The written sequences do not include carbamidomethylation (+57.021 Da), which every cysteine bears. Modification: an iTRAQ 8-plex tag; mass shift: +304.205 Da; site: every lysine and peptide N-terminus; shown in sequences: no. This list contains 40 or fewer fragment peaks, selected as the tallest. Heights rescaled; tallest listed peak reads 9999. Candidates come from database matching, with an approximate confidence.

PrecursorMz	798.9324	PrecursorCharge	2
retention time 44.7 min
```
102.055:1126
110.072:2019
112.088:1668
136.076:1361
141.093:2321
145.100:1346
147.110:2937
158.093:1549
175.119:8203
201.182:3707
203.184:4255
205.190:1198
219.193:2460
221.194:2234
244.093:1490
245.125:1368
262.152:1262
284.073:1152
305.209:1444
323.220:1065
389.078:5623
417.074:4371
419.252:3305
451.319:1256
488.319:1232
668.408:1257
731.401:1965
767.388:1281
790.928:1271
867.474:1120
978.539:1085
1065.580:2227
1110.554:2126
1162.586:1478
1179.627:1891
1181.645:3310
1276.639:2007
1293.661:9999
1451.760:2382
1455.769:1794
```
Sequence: NNSFVNEIISR
Confidence in the match: 99%
Chemical formula: C62[13C]7H113N20[15N]O22
Explained intensity: 24%
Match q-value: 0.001
Order taken from the database: N2-F4, N6-E7
Matched peaks: 102.06 is imm E | 112.09 is imm R-NH3 | 158.09 is y1-NH3 | 175.12 is y1 | 245.13 is y2-NH3 | 262.15 is y2 | 419.25 is b1 | 488.32 is y4 | 731.40 is y6 | 767.39 is b4

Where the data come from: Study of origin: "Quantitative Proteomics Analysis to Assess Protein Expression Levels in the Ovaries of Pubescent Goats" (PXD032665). The specimen is from Capra hircus. The sample: strain: Anhui white goat; material: ovary; itraq mix: prepubertal and pubertal ovaries. Proteolysis: trypsin. The instrument used was Q Exactive HF.